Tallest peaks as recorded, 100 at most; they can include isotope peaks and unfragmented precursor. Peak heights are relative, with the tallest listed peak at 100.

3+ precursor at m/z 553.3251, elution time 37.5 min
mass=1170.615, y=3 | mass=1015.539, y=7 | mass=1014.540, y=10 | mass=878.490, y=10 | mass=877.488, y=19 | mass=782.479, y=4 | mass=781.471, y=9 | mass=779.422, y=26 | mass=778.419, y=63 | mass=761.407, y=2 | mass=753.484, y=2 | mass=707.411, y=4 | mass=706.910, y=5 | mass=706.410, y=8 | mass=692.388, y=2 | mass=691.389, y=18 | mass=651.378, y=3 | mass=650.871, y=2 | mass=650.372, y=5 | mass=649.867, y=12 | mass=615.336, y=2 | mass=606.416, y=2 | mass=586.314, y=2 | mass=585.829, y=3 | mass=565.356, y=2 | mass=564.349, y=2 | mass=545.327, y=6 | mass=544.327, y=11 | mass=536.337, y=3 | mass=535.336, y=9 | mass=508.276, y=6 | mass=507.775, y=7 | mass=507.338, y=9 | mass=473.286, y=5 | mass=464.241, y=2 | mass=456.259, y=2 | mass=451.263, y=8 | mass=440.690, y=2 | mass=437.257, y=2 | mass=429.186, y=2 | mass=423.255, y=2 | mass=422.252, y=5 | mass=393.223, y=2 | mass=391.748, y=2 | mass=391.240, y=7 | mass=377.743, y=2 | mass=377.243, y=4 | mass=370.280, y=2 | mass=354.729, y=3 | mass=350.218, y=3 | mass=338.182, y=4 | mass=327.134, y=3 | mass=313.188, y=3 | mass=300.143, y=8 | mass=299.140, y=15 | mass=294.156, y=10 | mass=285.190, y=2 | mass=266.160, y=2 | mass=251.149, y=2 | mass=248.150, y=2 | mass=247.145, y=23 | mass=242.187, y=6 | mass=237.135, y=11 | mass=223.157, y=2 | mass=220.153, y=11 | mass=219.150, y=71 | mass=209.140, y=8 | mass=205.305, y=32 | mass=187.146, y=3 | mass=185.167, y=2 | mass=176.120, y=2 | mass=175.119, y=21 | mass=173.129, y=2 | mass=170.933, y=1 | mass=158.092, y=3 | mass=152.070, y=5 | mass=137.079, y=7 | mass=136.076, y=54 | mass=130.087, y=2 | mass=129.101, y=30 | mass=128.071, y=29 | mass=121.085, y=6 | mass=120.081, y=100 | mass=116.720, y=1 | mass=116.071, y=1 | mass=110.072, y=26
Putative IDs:
1) FVLKGVHVSFANALR, 99%
Chemical formula: C78H124N22O18
Precursor error: +4.3 ppm
Share of listed intensity explained: 67%
Protein match: DNA-directed RNA polymerase subunit Rpo3 (rpo3, Q8U0E4)
Observed mass: 1656.953 Da
Peak identities: Imm-H (110.072), Imm-F (120.081), Imm-F iso1 (121.085), y(1)-NH3+ (158.092), y(1)+ (175.119), y(1)+ iso1 (176.120), internal-VH-CO (209.140), a(2)+ (219.150), a(2)+ iso1 (220.153), internal-VH (237.135), internal-LK (242.187), b(2)+ (247.145), b(2)+ iso1 (248.150), internal-KGV (285.190), internal-GVH (294.156), b(7)++ (391.240), internal-GVHV (393.223), internal-KGVH (422.252), internal-KGVH iso1 (423.255), y(4)-NH3+ (456.259), y(4)+ (473.286), y(9)++ (507.775), y(9)++ iso1 (508.276), y(5)+ (544.327), y(5)+ iso1 (545.327), y(11)++ (585.829), y(12)++ (649.867), y(12)++ iso1 (650.372), y(12)++ iso2 (650.871), y(6)+ (691.389), y(6)+ iso1 (692.388), y(13)++ (706.410), y(13)++ iso1 (706.910), y(13)++ iso2 (707.411), y(7)-NH3+ (761.407), y(7)+ (778.419), y(7)+ iso1 (779.422), b(7)+ (781.471), b(7)+ iso1 (782.479), y(8)+ (877.488), y(8)+ iso1 (878.490), y(9)+ (1014.540), y(9)+ iso1 (1015.539), y(11)+ (1170.615)

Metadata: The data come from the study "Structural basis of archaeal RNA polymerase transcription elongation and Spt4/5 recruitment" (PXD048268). The sample was taken from Pyrococcus furiosus. Sample conditions: material: His-tag affinity eluate from cell lysate; genotype: His-tagged rpoD (RNA polymerase subunit D); treatment: pulldown bait: His-tagged RNA polymerase; time: 12 hours growth; medium: half-strength SME with yeast extract, peptone, pyruvate; setting: 95 °C, anaerobic. The peptides result from digestion with trypsin. MS instrument: Q Exactive HF.